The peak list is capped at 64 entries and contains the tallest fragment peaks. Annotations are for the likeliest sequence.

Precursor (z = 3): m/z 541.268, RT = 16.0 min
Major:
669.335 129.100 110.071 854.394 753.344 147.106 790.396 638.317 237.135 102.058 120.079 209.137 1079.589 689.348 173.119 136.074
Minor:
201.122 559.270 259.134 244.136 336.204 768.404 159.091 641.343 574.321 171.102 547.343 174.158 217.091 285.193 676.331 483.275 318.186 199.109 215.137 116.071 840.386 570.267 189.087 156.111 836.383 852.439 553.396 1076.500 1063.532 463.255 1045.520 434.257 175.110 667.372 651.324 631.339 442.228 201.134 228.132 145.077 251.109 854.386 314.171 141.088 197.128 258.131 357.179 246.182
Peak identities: y2 at 246.182, y4 at 434.257, y6 at 638.317, y7 at 753.344, y8 at 854.394, y11 2+ at 570.267, b2 at 237.135, b3 at 336.204, b4 at 483.275, b6 at 669.335, b7 at 768.404, y6-CH4SO at 574.321, y7-CH4SO at 689.348, y8-CH4SO at 790.396, y8-H2O at 836.383, b6-H2O at 651.324, a2 at 209.137, a6 at 641.343, immonium H at 110.071, immonium F at 120.079
Putative peptide: HVVFGEVTDGM(+15.99)STVK (almost certain)
Modified residues: oxidation on M11
Formula: C70H112N18O24S
Intensity explained: 46%
Bond coverage: 9 of 14
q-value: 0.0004
Residues whose order the peaks leave open: H1-V2, G5-E6, G10-M11, S12-T13, V14-K15

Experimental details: Digestion protease: trypsin.